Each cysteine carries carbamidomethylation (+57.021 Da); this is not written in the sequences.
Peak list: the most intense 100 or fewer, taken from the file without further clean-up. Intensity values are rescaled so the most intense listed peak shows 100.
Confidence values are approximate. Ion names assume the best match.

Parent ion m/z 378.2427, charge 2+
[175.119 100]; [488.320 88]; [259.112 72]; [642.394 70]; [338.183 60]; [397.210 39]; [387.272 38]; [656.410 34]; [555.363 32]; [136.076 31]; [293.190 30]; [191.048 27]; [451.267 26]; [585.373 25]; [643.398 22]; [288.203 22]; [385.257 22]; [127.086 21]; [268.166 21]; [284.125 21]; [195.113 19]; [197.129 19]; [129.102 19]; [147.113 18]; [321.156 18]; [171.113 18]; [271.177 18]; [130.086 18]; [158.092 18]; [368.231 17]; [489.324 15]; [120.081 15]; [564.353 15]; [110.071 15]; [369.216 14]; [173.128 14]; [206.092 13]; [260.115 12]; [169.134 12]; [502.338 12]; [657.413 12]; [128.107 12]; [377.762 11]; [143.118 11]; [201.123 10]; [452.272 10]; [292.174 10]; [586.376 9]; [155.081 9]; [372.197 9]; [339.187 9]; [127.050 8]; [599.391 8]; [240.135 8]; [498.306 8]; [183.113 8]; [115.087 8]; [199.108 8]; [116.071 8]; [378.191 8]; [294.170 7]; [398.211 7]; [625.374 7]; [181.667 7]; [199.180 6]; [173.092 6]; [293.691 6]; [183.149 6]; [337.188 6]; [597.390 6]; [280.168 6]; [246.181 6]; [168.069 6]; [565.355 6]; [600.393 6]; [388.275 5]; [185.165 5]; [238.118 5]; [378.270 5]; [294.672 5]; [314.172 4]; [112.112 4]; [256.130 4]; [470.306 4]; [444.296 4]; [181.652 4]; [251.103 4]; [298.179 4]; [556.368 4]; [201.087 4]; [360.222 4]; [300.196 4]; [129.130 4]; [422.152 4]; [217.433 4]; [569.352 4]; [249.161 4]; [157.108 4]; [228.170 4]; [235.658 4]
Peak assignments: 175.119 = y1, 288.203 = y2, 387.272 = y3, 488.320 = y4, 585.373 = y5, 293.190 = y5(2+), 642.394 = y6, 171.113 = b2, 268.166 = b3, 369.216 = b4, 157.108 = y1-H2O, 158.092 = y1-NH3, 271.177 = y2-NH3, 470.306 = y4-H2O, 235.658 = y4-H2O(2+), 625.374 = y6-NH3, 143.118 = a2, 238.118 = int GPT-H2O, 256.130 = int GPT, 280.168 = int PTV-H2O, 298.179 = int PTV, 293.691 = y5(2+) iso1, 388.275 = y3 iso1, 489.324 = y4 iso1, 586.376 = y5 iso1, 643.398 = y6 iso1
Proposed sequence: LGPTVLR
Confidence: moderate, 80%
Alternatives: IGPTVLR - very low, 15%
Measured neutral mass: 754.471 Da

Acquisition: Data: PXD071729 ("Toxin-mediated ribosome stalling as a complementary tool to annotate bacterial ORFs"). The sample was sourced from Mycobacterium tuberculosis H37Rv. The protein sample was treated with trypsin for digestion. The instrument was Orbitrap Eclipse.